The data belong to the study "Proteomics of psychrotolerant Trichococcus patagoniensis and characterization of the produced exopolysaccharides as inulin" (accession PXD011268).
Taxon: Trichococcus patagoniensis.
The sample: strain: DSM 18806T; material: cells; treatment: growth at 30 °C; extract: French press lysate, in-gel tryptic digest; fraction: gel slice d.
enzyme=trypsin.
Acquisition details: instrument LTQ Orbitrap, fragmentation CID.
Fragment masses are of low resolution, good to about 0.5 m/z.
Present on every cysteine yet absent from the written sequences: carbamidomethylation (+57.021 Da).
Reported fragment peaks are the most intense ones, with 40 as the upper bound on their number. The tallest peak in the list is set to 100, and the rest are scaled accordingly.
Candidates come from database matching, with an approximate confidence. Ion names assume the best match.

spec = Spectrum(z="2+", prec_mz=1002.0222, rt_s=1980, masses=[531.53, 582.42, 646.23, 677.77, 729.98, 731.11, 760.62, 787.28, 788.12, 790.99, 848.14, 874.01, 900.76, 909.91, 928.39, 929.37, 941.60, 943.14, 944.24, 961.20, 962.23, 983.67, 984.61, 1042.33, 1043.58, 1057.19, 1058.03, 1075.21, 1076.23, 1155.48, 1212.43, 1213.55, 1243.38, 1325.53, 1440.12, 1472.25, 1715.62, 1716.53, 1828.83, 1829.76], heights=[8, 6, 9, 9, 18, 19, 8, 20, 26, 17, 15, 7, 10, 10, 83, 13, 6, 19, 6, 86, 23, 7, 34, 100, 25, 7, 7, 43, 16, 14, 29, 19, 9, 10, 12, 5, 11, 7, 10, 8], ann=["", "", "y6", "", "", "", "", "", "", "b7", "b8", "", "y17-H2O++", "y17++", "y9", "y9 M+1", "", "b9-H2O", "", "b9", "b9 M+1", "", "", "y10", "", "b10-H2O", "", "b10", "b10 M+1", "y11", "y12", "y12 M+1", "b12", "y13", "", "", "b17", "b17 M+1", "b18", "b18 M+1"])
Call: AIYQSDLGINPANDGSVIR (prob. 99%)
Modified residues: none | Theoretical neutral mass: 2002.0120 Da | Bonds covered: 10 of 18 | Residues whose order the peaks leave open: A1-I2, Y3-D6, P11-A12, D14-V17